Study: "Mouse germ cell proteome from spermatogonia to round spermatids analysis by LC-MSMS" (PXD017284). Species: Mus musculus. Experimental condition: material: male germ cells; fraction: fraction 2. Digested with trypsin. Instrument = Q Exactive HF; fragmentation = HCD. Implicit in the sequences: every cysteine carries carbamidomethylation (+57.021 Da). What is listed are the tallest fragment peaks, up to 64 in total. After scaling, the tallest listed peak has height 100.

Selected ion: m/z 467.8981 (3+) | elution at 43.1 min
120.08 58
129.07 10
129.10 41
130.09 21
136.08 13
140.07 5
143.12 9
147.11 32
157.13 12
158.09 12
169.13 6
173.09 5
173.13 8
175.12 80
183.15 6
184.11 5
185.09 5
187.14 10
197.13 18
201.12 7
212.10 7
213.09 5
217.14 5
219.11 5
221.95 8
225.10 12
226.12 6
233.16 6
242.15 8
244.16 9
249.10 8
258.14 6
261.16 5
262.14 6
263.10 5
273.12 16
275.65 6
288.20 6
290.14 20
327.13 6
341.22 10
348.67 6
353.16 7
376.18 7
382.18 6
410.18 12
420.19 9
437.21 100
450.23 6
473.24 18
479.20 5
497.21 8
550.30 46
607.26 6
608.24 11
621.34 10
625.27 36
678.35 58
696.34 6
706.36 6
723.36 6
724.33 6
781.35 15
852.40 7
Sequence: NSAHSAGVGAIFDR [99%]
Molecular formula: C59H92N20O20
Calculated mass: 1400.6797 Da
Cleavages seen: 10 of 13
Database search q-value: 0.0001
Observed mass: 1400.672 Da
Order not fixed by the main ion series: N1-A3, A6-G7
Ion assignments:
  120.08 F immonium
  129.07 internal AG
  158.09 y_1-NH3
  175.12 y_1
  219.11 y_3²⁺
  225.10 internal HS
  233.16 internal IF-CO
  242.15 internal GAI
  261.16 internal IF
  263.10 internal FD
  273.12 b_3
  275.65 y_4²⁺
  290.14 y_2
  341.22 internal VGAI
  353.16 internal HSAG
  382.18 b_9-H2O²⁺
  410.18 b_4
  420.19 y_3-NH3
  437.21 y_3
  479.20 b_5-H2O
  497.21 b_5
  550.30 y_4
  607.26 b_7-H2O
  608.24 b_7-NH3
  621.34 y_5
  625.27 b_7
  678.35 y_6
  696.34 a_8
  724.33 b_8
  781.35 b_9
  852.40 b_10